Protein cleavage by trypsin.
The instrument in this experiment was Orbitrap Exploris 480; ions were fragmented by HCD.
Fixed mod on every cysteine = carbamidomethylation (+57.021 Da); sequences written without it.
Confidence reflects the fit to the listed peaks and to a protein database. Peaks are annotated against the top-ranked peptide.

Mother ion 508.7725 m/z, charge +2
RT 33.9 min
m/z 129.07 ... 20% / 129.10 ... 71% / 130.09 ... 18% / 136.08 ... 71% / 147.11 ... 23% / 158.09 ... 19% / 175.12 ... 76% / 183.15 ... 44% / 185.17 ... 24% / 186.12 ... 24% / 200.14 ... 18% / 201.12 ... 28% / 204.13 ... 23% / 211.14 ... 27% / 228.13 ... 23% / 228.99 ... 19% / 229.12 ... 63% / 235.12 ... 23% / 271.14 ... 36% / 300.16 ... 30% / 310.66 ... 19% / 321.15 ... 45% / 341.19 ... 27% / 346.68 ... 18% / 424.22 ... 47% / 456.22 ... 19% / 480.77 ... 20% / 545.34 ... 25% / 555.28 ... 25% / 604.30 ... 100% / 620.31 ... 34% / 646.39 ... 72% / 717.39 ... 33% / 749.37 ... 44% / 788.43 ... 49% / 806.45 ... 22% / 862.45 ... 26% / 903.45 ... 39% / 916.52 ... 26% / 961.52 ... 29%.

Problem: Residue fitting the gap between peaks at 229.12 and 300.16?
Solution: A difference of 71.04 is observed; it matches alanine (A), residue mass 71.04.

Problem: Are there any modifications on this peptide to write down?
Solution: No, there is none to report.

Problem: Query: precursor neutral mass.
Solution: The expression (m/z − 1.00728) × 2 evaluates to 1015.530 Da.

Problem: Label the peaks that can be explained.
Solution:
175.12 → y1 +R
604.30 → y5
717.39 → y6 +L
788.43 → y7 +A
903.45 → y8 +D
229.12 → b2 +LD
300.16 → b3 +A
158.09 → y1-NH3
201.12 → a2

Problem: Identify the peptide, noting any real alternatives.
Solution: LDALSEVNR
Match probability: 0.99